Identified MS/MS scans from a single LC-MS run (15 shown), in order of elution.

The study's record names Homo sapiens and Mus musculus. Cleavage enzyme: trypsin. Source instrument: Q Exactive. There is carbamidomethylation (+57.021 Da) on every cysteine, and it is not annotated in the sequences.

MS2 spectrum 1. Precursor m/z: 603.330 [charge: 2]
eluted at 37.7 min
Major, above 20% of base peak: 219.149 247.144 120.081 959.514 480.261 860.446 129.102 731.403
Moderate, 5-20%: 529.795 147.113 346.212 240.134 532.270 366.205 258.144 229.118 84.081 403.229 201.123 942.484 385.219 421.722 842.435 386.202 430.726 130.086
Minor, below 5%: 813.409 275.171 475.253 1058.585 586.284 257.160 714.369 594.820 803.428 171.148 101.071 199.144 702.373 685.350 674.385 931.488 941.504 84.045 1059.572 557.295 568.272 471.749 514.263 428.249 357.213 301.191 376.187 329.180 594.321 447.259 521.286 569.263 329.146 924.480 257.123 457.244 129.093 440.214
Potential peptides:
#1 FVVEKAEQQK, 99%
Peaks accounted for:
84.045 imm E-18
84.081 imm K-17
101.071 imm Q
120.081 imm F
129.102 y1-18
130.086 y1-17
147.113 y1
171.148 int VV-28
199.144 int VV
201.123 int VE-28
219.149 a2
229.118 int VE
247.144 b2
257.123 int QQ
257.160 y2-18
258.144 y2-17
275.171 y2
329.146 int AEQ
329.180 b6-17^2+
346.212 b3
357.213 int VEK
366.205 y6^2+
385.219 y3-18
386.202 y3-17
403.229 y3
421.722 y7-18^2+
428.249 int VEKA
430.726 y7^2+
447.259 a4
457.244 b4-18
471.749 y8-17^2+
475.253 b4
480.261 y8^2+
514.263 y4-18
521.286 y9-17^2+
529.795 y9^2+
532.270 y4
586.284 y5-17
594.321 precursor-18^2+
594.820 precursor-17^2+
674.385 b6
714.369 y6-17
731.403 y6
803.428 b7
842.435 y7-18
860.446 y7
931.488 b8
941.504 y8-18
942.484 y8-17
959.514 y8
1058.585 y9

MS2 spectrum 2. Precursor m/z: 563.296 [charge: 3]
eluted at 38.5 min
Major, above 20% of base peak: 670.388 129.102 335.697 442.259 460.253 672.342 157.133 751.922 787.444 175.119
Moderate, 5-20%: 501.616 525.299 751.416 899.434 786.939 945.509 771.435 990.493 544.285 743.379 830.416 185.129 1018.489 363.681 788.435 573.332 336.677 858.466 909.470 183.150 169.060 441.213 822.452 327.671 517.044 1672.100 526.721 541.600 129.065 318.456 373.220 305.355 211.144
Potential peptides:
#1 ATRSGAQASSTPLSPTR, 99%
Peaks accounted for:
129.065 int GA
175.119 y1
183.150 int PL-28
211.144 int PL
327.671 b7-18^2+
335.697 y6^2+
336.677 b7^2+
363.681 b8-17^2+
373.220 y3
460.253 y4
544.285 b6
573.332 y5
670.388 y6
672.342 b7
743.379 b8
771.435 y7
830.416 b9
858.466 y8
899.434 b10-18
990.493 a11
1018.489 b11

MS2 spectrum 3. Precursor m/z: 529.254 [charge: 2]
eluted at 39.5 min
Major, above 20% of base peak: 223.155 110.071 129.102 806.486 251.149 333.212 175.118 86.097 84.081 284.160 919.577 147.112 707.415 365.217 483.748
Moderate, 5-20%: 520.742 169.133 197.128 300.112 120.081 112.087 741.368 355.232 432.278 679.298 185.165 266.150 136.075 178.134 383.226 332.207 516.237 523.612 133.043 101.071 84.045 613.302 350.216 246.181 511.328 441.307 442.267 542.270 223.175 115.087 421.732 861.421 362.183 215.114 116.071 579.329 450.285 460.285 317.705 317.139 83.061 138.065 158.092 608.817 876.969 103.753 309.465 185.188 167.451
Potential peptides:
#1 CRQAYFGR, 99%
Peaks accounted for:
84.045 imm Q-17
101.071 imm Q
112.087 imm R-17
120.081 imm F
133.043 a1
136.075 imm Y
158.092 y1-17
175.118 y1
215.114 y2-17
300.112 b2-17
317.139 b2
362.183 y3-17
516.237 b4
520.742 precursor-17^2+
542.270 y4
613.302 y5
679.298 b5
741.368 y6
Probable second peptide in the scan: HIVKEFKR [z=2] - b2 251.149, b3 350.216, y3 450.285, y5 707.415, y6 806.486, y7 919.577

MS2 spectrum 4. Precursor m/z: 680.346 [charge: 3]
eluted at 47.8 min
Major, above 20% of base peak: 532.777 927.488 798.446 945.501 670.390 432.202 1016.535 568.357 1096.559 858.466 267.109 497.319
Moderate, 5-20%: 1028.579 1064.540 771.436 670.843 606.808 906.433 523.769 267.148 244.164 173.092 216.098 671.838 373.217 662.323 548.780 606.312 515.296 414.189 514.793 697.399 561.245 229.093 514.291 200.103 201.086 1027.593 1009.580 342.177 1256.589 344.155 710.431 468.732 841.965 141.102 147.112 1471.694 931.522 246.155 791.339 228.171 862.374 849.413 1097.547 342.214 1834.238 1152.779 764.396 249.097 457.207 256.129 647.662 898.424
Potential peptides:
#1 VKNNIDVCPECGHLKQK, 90%
Peaks accounted for:
147.112 y1
228.171 b2
342.214 b3
548.780 y9^2+
710.431 y6
849.413 y14^2+
906.433 y15^2+
1096.559 y9
1256.589 y10

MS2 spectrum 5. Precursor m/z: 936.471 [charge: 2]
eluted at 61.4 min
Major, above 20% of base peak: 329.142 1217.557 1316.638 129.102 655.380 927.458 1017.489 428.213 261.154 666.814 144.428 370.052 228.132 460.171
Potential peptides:
#1 EAQVKVAEVEGEQVDNK, 90%
Peaks accounted for:
129.102 y1-18
228.132 int QV
261.154 y2
329.142 b3
428.213 b4
655.380 b6
927.458 precursor-18^2+
1017.489 y9
1217.557 y11
1316.638 y12

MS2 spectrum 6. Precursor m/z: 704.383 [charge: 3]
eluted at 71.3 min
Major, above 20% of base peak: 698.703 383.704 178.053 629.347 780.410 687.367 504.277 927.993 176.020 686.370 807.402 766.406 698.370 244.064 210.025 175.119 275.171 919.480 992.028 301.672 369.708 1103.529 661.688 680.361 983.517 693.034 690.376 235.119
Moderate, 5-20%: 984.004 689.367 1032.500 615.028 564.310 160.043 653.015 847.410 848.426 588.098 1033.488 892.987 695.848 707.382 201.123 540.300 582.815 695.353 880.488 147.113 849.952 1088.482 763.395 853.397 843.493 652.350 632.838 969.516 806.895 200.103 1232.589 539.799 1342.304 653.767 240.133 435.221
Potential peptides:
#1 KQAIQELRANVEEERAAR, 90%
Peaks accounted for:
175.119 y1
240.133 b2-17
301.672 y5^2+
661.688 y17^3+
698.703 precursor-17^3+
707.382 y12^2+
763.395 y13-17^2+
919.480 y16-17^2+
927.993 y16^2+
983.517 y17-17^2+
992.028 y17^2+

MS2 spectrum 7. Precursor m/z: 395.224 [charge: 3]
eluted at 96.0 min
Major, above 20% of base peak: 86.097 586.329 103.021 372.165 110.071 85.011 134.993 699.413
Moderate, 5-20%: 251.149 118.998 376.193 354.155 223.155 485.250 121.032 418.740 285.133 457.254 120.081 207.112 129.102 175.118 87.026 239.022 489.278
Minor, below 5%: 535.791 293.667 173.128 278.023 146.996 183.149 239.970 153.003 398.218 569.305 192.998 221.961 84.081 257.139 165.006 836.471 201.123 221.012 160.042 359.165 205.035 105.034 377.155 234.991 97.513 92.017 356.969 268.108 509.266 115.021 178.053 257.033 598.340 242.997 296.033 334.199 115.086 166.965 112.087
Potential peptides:
#1 RTGSLALFYR, 85%
Peaks accounted for:
86.097 imm L/I
112.087 imm R-17
120.081 imm F
175.118 y1
293.667 b6^2+
485.250 y3
569.305 b6-17
586.329 b6
699.413 b7

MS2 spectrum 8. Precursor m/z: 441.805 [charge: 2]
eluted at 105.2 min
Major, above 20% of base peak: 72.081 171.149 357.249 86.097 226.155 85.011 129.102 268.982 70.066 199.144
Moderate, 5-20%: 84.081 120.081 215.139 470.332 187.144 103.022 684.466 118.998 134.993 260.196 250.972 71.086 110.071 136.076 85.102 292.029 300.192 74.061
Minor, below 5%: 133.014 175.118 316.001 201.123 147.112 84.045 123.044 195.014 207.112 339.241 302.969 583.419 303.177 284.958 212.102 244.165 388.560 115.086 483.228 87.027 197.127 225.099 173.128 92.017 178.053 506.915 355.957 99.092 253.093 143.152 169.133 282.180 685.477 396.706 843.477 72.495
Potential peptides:
#1 VVTIIPKI, 99%
Peaks accounted for:
70.066 imm P
72.081 imm V
74.061 imm T
84.081 imm K-17
86.097 imm L/I
171.149 a2
173.128 int VT-28
187.144 int TI-28
197.127 int TI-18
199.144 b2
201.123 int VT
215.139 int TI
226.155 int PK
260.196 y2
282.180 b3-18
300.192 b3
339.241 y3-18
357.249 y3
470.332 y4
583.419 y5
684.466 y6

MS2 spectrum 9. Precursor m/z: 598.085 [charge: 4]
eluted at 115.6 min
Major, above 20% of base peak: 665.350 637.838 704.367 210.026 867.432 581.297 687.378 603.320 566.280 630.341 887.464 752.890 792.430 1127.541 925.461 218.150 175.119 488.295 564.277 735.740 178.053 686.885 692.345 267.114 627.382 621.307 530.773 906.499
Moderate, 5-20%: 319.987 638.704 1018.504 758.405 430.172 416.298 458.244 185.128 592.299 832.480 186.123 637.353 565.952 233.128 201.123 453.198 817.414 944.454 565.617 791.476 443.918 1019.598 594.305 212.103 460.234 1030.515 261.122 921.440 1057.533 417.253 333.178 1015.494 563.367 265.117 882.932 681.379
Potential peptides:
#1 ALYEHLTAKNTKLDDLFLKR, 90%
Peaks accounted for:
175.119 y1
185.128 b2
416.298 y3
563.367 y4
681.379 y17^3+
735.740 y18^3+
791.476 y6
906.499 y7
1019.598 y8

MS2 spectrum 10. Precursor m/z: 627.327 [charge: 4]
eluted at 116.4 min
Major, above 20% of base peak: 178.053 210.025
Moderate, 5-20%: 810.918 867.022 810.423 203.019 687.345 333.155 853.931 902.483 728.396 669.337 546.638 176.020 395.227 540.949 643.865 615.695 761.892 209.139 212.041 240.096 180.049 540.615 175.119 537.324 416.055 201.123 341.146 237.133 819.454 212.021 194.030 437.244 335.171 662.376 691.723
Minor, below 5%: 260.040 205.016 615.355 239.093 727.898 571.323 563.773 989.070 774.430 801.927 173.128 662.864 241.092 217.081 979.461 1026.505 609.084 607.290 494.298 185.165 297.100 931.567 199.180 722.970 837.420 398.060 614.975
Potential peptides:
#1 HVISYSLSPFEQRAYPHVFTK, 90%
Peaks accounted for:
209.139 a2
237.133 b2
335.171 b6-18^2+
395.227 y3
437.244 b4
494.298 y4
540.615 y13^3+
540.949 y13^3+ isotope
669.337 b6-18
687.345 b6
728.396 y6
761.892 y12^2+
810.423 y13^2+
810.918 y13^2+ isotope
853.931 y14^2+
1026.505 y17-18^2+

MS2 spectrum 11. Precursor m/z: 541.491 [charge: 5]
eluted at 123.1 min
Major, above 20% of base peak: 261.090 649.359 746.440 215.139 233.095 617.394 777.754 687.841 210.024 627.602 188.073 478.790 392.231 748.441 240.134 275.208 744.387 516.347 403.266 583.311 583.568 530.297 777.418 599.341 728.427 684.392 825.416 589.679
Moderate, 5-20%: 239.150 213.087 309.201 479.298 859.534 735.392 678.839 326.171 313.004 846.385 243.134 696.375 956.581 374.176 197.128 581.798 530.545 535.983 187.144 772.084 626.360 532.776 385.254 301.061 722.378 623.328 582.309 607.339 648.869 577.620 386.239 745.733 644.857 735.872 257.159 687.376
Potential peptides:
#1 MELPDYRQWKIEGTPLETIQKK, 90%
Peaks accounted for:
233.095 a2
261.090 b2
275.208 y2
309.201 y5^2+
326.171 int LPD
374.176 b3
385.254 y3-18
386.239 y3-17
403.266 y3
478.790 y8^2+
516.347 y4
599.341 int RQWK
617.394 y5
728.427 y6-18
746.440 y6
777.418 y19^3+
777.754 y19^3+ isotope
846.385 int PDYRQW
859.534 y7
956.581 y8

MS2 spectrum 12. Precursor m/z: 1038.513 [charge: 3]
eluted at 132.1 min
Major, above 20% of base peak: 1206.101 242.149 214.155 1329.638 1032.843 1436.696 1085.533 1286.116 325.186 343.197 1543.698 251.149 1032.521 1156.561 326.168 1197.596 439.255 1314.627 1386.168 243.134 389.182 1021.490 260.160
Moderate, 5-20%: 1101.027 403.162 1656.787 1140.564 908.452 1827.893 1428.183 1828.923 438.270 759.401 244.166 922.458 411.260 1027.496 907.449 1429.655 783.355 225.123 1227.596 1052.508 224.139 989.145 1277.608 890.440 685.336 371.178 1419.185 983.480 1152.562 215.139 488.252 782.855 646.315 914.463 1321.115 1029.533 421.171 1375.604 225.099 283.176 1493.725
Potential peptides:
#1 QLTLSCPLCVNPVCRETKSFFTSQQL, 90%
Peaks accounted for:
214.155 a2
215.139 int LT
224.139 b2-18
225.123 b2-17
242.149 b2
243.134 y2-17
260.160 y2
325.186 b3-18
326.168 b3-17
343.197 b3
371.178 int CPL
438.270 b4-18
439.255 b4-17
685.336 b6-18
914.463 y15^2+
1032.521 precursor-18^3+
1032.843 precursor-17^3+
1101.027 y18^2+
1197.596 y20-17^2+
1206.101 y20^2+
1277.608 y21-17^2+
1286.116 y21^2+
1321.115 y22-17^2+
1329.638 y22^2+
1386.168 y23^2+
1419.185 b24-17^2+
1428.183 y24-17^2+
1436.696 y24^2+
1827.893 y15

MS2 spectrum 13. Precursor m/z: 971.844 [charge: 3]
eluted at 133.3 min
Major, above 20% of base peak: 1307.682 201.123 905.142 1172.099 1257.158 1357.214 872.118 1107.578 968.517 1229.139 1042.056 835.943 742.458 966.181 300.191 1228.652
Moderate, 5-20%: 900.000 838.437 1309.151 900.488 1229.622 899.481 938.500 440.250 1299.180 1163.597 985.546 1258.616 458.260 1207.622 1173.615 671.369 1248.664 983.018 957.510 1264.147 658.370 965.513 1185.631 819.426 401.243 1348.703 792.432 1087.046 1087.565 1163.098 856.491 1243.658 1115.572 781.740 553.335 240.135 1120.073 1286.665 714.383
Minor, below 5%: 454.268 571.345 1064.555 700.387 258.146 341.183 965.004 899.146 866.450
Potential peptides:
#1 TVVTGIEMFHKSLERAEAGDNLGALVR, 99%
Peaks accounted for:
201.123 b2
240.135 int VTG-18
258.146 int VTG
300.191 b3
401.243 b4
440.250 b5-18
458.260 b5
553.335 b6-18
571.345 b6
671.369 y13^2+
700.387 b7
742.458 y7
792.432 y15^2+
835.943 y16^2+
872.118 y24^3+
900.000 y17^2+
900.488 b16^2+
905.142 y25^3+
965.004 b17^2+
965.513 b17^2+ isotope
966.181 precursor-17^3+
968.517 y18^2+
985.546 y10
1042.056 y19^2+
1087.565 a10
1107.578 y20^2+
1115.572 b10
1163.098 y21-18^2+
1163.597 y21-17^2+
1172.099 y21^2+
1185.631 y12
1228.652 y22^2+
1243.658 b11
1257.158 y23^2+
1264.147 b24^2+
1299.180 y24-17^2+
1307.682 y24^2+
1348.703 y25-17^2+
1357.214 y25^2+

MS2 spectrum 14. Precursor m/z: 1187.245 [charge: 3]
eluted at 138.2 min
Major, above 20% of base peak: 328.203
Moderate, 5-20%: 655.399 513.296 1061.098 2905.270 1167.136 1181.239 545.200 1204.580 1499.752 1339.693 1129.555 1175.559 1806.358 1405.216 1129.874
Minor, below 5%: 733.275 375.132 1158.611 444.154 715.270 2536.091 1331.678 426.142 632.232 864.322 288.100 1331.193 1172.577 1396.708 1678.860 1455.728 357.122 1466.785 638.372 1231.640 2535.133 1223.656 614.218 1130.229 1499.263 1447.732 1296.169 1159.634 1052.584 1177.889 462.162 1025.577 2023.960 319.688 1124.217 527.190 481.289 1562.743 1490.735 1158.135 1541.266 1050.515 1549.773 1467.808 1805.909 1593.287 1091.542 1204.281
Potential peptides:
#1 [+42.0106]-MNSSTSTMSEEPDALSVVNQLRDLAADPLNRR, 90%
Peaks accounted for:
288.100 b2
319.688 y5-17^2+
328.203 y5^2+
357.122 b3-18
375.132 b3
444.154 b4-18
462.162 b4
481.289 int PLNR
513.296 y9^2+
545.200 b5-18
632.232 b6-18
638.372 y5-17
655.399 y5
733.275 b7-18
864.322 b8-18
1025.577 y9
1052.584 y19-17^2+
1061.098 y19^2+
1091.542 y30^3+
1129.555 y31^3+
1158.135 y21-18^2+
1158.611 y21-17^2+
1167.136 y21^2+
1181.239 precursor-18^3+
1231.640 y22^2+
1296.169 y23^2+
1331.193 y24-17^2+
1339.693 y24^2+
1396.708 y25-17^2+
1405.216 y25^2+
1455.728 y26^2+
1490.735 y27-17^2+
1499.263 y27^2+
1541.266 y28-17^2+
1549.773 y28^2+
1593.287 y29^2+
2535.133 b23
2905.270 b27

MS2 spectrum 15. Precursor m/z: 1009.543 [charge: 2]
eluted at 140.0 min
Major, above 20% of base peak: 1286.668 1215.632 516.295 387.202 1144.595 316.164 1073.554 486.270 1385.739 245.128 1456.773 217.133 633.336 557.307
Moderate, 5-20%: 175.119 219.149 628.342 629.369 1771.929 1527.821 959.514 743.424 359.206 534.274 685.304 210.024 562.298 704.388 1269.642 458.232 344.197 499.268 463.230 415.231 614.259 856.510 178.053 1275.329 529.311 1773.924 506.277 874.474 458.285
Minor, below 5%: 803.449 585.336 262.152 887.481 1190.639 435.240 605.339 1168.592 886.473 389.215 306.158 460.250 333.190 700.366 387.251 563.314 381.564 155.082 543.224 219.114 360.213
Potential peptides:
#1 MLAARPPHWGPHRAPAPR, 90%
Peaks accounted for:
175.119 y1
217.133 a2
245.128 b2
316.164 b3
359.206 a4
387.202 b4
874.474 b8
887.481 y16^2+
1144.595 y10
1773.924 y16